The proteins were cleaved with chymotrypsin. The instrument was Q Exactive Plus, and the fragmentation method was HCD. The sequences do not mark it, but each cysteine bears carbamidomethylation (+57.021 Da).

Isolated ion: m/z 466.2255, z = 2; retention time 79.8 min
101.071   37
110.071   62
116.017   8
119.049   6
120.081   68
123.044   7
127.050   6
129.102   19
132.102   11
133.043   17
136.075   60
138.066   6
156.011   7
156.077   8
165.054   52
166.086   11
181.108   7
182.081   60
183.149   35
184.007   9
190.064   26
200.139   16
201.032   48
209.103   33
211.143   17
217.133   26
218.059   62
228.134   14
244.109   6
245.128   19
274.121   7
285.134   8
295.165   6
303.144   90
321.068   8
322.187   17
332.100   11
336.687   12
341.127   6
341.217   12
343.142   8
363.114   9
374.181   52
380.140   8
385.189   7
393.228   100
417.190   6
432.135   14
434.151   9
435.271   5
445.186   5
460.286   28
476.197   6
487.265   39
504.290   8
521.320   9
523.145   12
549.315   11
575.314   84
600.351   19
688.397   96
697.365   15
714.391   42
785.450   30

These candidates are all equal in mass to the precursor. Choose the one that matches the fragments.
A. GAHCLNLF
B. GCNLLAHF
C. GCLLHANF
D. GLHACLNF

The peptide is GCNLLAHF (B). The b and y ions that match come to 1 for A, 9 for B, 3 for C and 1 for D.

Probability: 99%
Identified fragments: 110.07 -> imm H; 120.08 -> imm F; 133.04 -> imm C(cam); 166.09 -> y1; 190.06 -> a2; 218.06 -> b2; 285.13 -> y2-H2O; 303.14 -> y2; 322.19 -> internal LAH; 332.10 -> b3; 341.22 -> internal NLL; 374.18 -> y3; 417.19 -> a4; 435.27 -> internal LLAH; 445.19 -> b4; 487.27 -> y4; 600.35 -> y5; 697.37 -> y6-NH3; 714.39 -> y6
Apparently also in the isolation window: FPLDTARL (2+, m/z 466.76): 132.10 -> y1; 245.13 -> b2; 460.29 -> y4; 575.31 -> y5; 688.40 -> y6; 785.45 -> y7